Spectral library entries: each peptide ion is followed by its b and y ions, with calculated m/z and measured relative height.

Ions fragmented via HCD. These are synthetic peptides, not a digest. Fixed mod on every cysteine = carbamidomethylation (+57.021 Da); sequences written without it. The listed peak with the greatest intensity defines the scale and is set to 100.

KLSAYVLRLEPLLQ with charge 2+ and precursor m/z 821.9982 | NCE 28
147.076:20 y1
242.186:14 b2
260.160:20 y2
329.218:5 b3
400.255:6 b4
470.297:43 y4
563.319:7 b5
587.353:12 b10^2+
599.340:2 y5
635.880:16 b11^2+
662.387:8 b6
692.422:55 b12^2+
712.424:1 y6
748.964:100 b13^2+
775.471:5 b7
868.525:7 y7
931.572:4 b8
981.609:10 y8
1044.656:5 b9
1080.678:11 y9
1173.699:41 b10
1243.741:10 y10
1314.778:4 y11
1383.836:8 b12
1401.810:19 y12
1496.920:3 b13
1514.894:3 y13

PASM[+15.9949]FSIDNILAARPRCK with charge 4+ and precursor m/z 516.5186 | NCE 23
147.113:1 y1
169.097:1 b2
256.129:1 b3
324.524:2 y8^3+
362.218:1 y9^3+
394.221:1 y6^2+
400.233:4 y10^3+
403.165:12 b4
429.740:17 y7^2+
438.575:10 y11^3+
476.270:7 y12^3+
486.282:94 y8^2+
505.280:2 y13^3+
542.824:17 y9^2+
550.233:15 b5
554.303:1 y14^3+
560.297:1 y4
599.846:39 y10^2+
603.315:2 y15^3+
632.326:2 y16^3+
637.265:25 b6
639.654:1 b17^3+
656.005:1 y17^3+
657.359:100 y11^2+
713.901:45 y12^2+
750.349:4 b7
757.417:9 y13^2+
830.951:1 y14^2+
865.376:5 b8
979.419:11 b9
1092.503:1 b10

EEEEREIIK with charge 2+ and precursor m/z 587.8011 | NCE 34
147.113:100 y1
259.092:16 b2
260.197:43 y2
329.716:2 y5^2+
337.143:1 b5^2+
373.281:6 y3
388.135:3 b3
394.237:8 y6^2+
401.664:7 b6^2+
458.206:3 b7^2+
458.759:10 y7^2+
502.324:3 y4
517.178:1 b4
523.280:13 y8^2+
658.425:9 y5
673.279:12 b5
787.467:13 y6
802.321:70 b6
915.405:94 b7
916.510:21 y7
1028.490:50 b8
1045.552:9 y8

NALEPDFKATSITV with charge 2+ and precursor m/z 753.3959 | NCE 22
118.086:1 y1
186.087:17 b2
219.134:33 y2
299.171:46 b3
332.218:2 y3
419.250:1 y4
428.214:68 b4
520.298:1 y5
539.793:11 y10^2+
544.275:1 b10^2+
587.791:4 b11^2+
604.314:3 y11^2+
644.333:5 b12^2+
660.856:8 y12^2+
694.856:22 b13^2+
719.430:2 y7
787.362:3 b7
866.498:3 y8
981.525:1 y9
986.494:2 b9
1078.578:100 y10
1087.542:4 b10
1174.574:5 b11
1207.620:27 y11
1287.658:17 b12
1320.705:5 y12

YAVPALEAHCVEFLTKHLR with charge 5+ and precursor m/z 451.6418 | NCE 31
175.119:25 y1
213.135:17 y3^2+
235.108:100 b2
277.182:6 y4^2+
288.203:19 y2
327.706:20 y5^2+
334.176:46 b3
384.248:15 y6^2+
425.262:59 y3
431.229:28 b4
457.782:22 y7^2+
480.591:41 y11^3+
502.266:28 b5
504.270:26 y12^3+
522.303:7 y8^2+
547.284:16 y13^3+
553.357:34 y4
571.838:10 y9^2+
584.979:16 y14^3+
608.658:5 y15^3+
615.350:3 b6
641.009:2 y16^3+
651.853:37 y10^2+
654.405:69 y5
720.382:13 y11^2+
755.901:10 y12^2+
767.489:20 y6
815.430:3 b8
820.422:9 y13^2+
914.557:15 y7
1043.600:10 y8
1142.668:5 y9
1302.699:4 y10

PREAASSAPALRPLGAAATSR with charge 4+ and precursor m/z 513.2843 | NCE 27
175.119:1 y1
217.622:1 y4^2+
227.624:1 b4^2+
253.140:1 y5^2+
254.161:1 b2
262.151:1 y2
263.143:1 b5^2+
288.659:1 y6^2+
306.659:1 b6^2+
350.175:4 b7^2+
363.199:3 y3
383.204:1 b3
385.693:3 b8^2+
427.586:64 y13^3+
434.236:3 y4
451.265:2 y14^3+
454.241:1 b4
469.738:1 b10^2+
500.288:1 y10^2+
505.273:2 y5
525.278:3 b5
526.280:1 b11^2+
556.830:6 y11^2+
576.310:1 y6
592.349:12 y12^2+
612.310:3 b6
640.875:100 y13^2+
676.394:3 y14^2+
699.342:8 b7
719.910:2 y15^2+
737.910:1 b15^2+
763.426:1 y16^2+
770.379:15 b8
773.428:1 b16^2+
808.947:1 b17^2+
843.468:1 y9
844.466:1 b18^2+

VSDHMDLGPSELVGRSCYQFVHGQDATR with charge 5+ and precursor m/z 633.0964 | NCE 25
175.119:6 y1
187.108:2 b2
343.134:5 b6^2+
347.204:11 y3
392.688:24 y7^2+
428.187:3 b8^2+
439.194:4 b4
442.223:5 y8^2+
462.231:3 y4
476.713:6 b9^2+
515.757:5 y9^2+
520.229:3 b10^2+
570.234:5 b5
575.602:2 y14^3+
579.786:6 y10^2+
584.751:4 b11^2+
590.289:6 y5
594.609:42 y15^3+
614.282:2 b17^3+
627.632:93 y16^3+
647.311:29 y6
661.318:5 y11^2+
665.327:81 y17^3+
668.637:2 b18^3+
685.261:31 b6
708.341:58 y18^3+
719.338:4 b14^2+
737.352:100 y19^3+
741.333:14 y12^2+
769.703:44 y20^3+
784.370:27 y7
788.710:20 y21^3+
798.345:21 b7
826.405:3 y22^3+
855.367:68 b8
883.438:7 y8
891.410:4 y15^2+
940.945:5 y16^2+
997.487:2 y17^2+
1030.506:4 y9
1039.451:4 b10
1168.494:4 b11
1281.578:2 b12

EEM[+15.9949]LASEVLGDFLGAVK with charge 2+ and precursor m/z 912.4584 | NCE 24
147.113:16 y1
246.181:14 y2
259.092:5 b2
317.218:6 y3
374.240:28 y4
406.128:37 b3
487.324:10 y5
519.212:20 b4
590.249:41 b5
634.392:14 y6
677.281:7 b6
749.419:13 y7
783.416:11 y15^2+
806.441:98 y8
905.392:26 b8
919.525:79 y9
1147.636:31 y11
1234.668:100 y12
1305.705:50 y13
1418.789:18 y14

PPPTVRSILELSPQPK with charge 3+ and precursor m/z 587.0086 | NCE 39
147.113:23 y1
195.113:9 b2
244.166:100 y2
372.224:1 y3
469.277:17 y4
481.295:1 b9^2+
545.816:6 b10^2+
556.309:8 y5
602.358:4 b11^2+
645.874:6 b12^2+
669.393:6 y6
683.906:2 y12^2+
734.430:7 y13^2+
735.415:1 b7
782.956:39 y14^2+
798.436:5 y7
831.483:13 y15^2+
848.499:1 b8
911.520:2 y8
1024.604:1 y9
1090.625:4 b10
1111.636:1 y10
1203.710:1 b11
1290.742:2 b12